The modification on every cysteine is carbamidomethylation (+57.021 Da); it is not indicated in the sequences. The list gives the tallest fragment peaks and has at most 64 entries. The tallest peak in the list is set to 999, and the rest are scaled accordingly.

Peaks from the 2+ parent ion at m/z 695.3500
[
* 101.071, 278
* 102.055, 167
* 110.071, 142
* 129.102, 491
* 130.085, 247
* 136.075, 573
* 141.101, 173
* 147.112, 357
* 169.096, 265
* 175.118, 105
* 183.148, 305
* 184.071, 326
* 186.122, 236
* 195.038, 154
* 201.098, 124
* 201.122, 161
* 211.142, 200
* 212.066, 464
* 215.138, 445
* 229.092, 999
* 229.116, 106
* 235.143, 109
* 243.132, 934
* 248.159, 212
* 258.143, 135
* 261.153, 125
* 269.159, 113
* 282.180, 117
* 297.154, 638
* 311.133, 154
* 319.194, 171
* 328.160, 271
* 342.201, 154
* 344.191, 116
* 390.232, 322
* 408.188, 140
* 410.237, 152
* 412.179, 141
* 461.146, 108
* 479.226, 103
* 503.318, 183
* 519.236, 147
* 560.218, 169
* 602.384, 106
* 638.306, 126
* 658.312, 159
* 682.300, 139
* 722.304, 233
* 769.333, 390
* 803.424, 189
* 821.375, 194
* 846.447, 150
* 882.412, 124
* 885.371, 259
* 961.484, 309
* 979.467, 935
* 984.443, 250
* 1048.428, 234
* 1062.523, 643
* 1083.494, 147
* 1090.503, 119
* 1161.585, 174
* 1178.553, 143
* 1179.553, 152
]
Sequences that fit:
#1 NNVTDDEVIAATK [99%]
Formula: C57H96N16O24
Error: +5.1 ppm
Matched intensity: 37%
Bonds covered: 10 of 12
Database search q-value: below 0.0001
Protein: ABCB1 (MEDL_43355, A0A8S3TG91)
Location: 573-585
Species: Mytilus edulis
Neutral mass: 1388.685 Da
Peak identities: 102.055 Imm-E; 129.102 y1-H2O; 130.085 y1-NH3; 147.112 y1; 201.098 a2; 212.066 b2-NH3; 229.092 b2; 248.159 y2; 311.133 b3-NH3; 319.194 y3; 328.160 b3; 342.201 internal EVI; 390.232 y4; 412.179 b4-NH3; 461.146 internal TDDE; 503.318 y5; 602.384 y6; 846.447 y8; 961.484 y9; 1062.523 y10; 1161.585 y11
Probable second peptide in the scan: IPAQPISYGDAEK/2 at m/z 694.85, with 211.142 b2; 282.180 b3; 410.237 b4; 519.236 y5; 682.300 y6; 769.333 y7; 882.412 y8; 979.467 y9

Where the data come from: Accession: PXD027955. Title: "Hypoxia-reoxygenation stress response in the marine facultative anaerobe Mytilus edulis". Sample origin: Mytilus edulis. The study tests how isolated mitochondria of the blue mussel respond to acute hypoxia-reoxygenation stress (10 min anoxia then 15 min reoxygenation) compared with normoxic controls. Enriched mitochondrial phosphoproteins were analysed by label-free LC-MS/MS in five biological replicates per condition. Sample details: material: digestive gland mitochondria; extract: phosphoprotein enrichment; treatment: normoxic control. Proteins were subjected to digestion with trypsin. Instrument = Q Exactive.